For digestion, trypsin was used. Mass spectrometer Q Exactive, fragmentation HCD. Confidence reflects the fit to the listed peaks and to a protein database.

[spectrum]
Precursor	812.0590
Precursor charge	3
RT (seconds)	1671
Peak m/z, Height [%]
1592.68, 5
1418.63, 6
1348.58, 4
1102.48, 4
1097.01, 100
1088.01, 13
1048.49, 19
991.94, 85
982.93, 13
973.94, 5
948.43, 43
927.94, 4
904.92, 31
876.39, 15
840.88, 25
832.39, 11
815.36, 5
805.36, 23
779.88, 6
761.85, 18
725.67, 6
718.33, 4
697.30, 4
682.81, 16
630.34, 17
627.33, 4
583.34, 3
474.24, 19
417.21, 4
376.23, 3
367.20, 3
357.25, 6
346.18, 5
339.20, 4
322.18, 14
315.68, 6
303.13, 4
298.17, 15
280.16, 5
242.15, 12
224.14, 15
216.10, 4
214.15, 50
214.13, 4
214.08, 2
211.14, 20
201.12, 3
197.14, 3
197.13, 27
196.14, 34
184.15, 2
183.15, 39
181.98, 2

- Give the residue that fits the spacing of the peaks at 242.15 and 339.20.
  Observed 97.05, residue mass 97.05, matched to proline (P).

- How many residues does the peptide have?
  Number of residues: 27.

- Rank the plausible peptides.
  QLPLSSGAASSAGSTGTESDRGAGGGR
Estimated confidence: 99%

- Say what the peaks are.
  - int LP-CO, 183.15
- int LS, 201.12
- int LP, 211.14
- a2, 214.15
- int SGA, 216.10
- b2-H2O, 224.14
- b2, 242.15
- int PLS-H2O, 280.16
- int PLS, 298.17
- int SSGA, 303.13
- y7(2+), 315.68
- b3-NH3, 322.18
- b3, 339.20
- y4, 346.18
- y6, 474.24
- y7, 630.34
- y15(2+), 682.81
- y16(2+), 718.33
- y17(2+), 761.85
- y18(2+), 805.36
- y9-NH3, 815.36
- y19(2+), 840.88
- y20(2+), 876.39
- y21(2+), 904.92
- y22(2+), 948.43
- y23-H2O(2+), 982.93
- y23(2+), 991.94
- y24(2+), 1048.49
- y25-H2O(2+), 1088.01
- y25(2+), 1097.01
- y12-NH3, 1102.48
- y16-NH3, 1418.63
- y18-NH3, 1592.68